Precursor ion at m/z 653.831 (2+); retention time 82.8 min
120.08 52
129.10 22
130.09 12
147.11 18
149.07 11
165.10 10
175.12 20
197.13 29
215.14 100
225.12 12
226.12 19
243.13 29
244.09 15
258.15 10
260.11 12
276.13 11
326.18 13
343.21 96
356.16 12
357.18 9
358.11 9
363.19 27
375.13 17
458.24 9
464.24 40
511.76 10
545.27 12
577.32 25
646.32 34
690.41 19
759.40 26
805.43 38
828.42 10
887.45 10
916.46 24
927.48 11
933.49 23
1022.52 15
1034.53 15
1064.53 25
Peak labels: y1 +K = 147.11, y3 +SE = 363.19, y4 +T = 464.24, y5 +L = 577.32, y6 +L = 690.41, y7 +D = 805.43, y8 +Q = 933.49, y9 +M = 1064.53, b2 +EL = 243.13, y1-H2O = 129.10, y1-NH3 = 130.09, y2-H2O = 258.15, y8-NH3 = 916.46, y8-H2O^2 = 458.24, b2-H2O = 225.12, b3-H2O = 356.16, a2 = 215.14, internal-QD = 244.09, internal-MQ = 260.11, internal-QDL = 357.18, internal-MQD = 375.13
Peptide matches:
1. ELMQDLLTSEK - 99%
Monoisotopic mass: 1305.6486 Da; Share of listed intensity explained: 55%; Backbone bonds with an ion: 8 of 10; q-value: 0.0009; Order not fixed by the main ion series: E1-L2, S9-E10

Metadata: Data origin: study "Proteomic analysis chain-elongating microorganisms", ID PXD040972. Sample details: organism: Clostridium kluyveri-dominated enrichment culture; material: cell pellet; medium: mineral medium. Proteins were cut into peptides with trypsin. The peptide ions were fragmented by HCD; the mass spectrometer was Q Exactive.